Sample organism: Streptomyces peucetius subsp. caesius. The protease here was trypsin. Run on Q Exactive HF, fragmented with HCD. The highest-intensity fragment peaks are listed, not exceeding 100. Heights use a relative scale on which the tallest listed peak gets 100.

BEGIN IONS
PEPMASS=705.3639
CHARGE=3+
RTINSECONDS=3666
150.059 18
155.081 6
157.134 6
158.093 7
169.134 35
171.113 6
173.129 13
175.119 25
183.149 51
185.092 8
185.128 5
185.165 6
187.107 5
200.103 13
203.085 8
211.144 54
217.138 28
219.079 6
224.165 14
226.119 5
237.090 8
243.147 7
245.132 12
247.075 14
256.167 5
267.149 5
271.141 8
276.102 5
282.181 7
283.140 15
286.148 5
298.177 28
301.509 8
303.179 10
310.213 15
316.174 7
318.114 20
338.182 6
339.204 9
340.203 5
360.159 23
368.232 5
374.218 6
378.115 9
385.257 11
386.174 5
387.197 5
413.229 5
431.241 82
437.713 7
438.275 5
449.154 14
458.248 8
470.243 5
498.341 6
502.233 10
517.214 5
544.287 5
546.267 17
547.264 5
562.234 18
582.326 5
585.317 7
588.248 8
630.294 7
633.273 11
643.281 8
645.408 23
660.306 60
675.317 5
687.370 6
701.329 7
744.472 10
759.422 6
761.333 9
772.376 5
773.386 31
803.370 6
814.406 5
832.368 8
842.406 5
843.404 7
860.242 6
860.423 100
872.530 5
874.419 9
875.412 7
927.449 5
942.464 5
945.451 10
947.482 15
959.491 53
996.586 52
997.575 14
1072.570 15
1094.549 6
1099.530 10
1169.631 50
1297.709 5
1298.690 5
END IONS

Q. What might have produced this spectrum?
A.
1. IMDMAIAAGAPLVSLNDGAGAR | 99%

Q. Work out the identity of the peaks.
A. 860.42 [y9], 431.24 [y5], 660.31 [y7], 211.14 [PL internal], 959.49 [y10], 183.15 [PL-CO internal], 1169.63 [y12], 773.39 [y8], 217.14 [a2], 175.12 [y1], 360.16 [b3], 318.11 [DMA internal], 562.23 [b5], 546.27 [y6], 310.21 [PLV internal], 1072.57 [y11], 449.15 [MDMA internal], 247.08 [MD internal], 200.10 [AAG internal], 245.13 [b2], 945.45 [b10], 303.18 [y3], 339.20 [GAPL internal], 874.42 [b9], 378.12 [MDM internal], 203.09 [MA internal], 643.28 [y7-NH3], 271.14 [AAGA internal], 282.18 [APL internal], 585.32 [y12(2+)], 843.40 [y9-NH3], 158.09 [y1-NH3], 219.08 [MD-CO internal], 374.22 [y4], 157.13 [AI-CO internal], 1297.71 [y14], 842.41 [y9-H2O], 226.12 [GAP internal], 256.17 [AIA internal], 387.20 [y8(2+)], 286.15 [y3-NH3], 187.11 [VS internal], 675.32 [b6], 942.46 [y10-NH3], 927.45 [b10-H2O], 185.13 [AI internal]

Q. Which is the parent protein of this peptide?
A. Acyl-CoA carboxylase subunit beta (OGH68_26200, A0ABY6IC74), residues 124 to 145; number of other genes with the same peptide: 2.

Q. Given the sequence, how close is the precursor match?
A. Using the theoretical m/z of 705.3626, one obtains an error of +1.8 ppm.

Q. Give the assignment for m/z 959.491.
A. Identity of m/z 959.491: y10 - the last 10 residues (VSLNDGAGAR), charge 1+.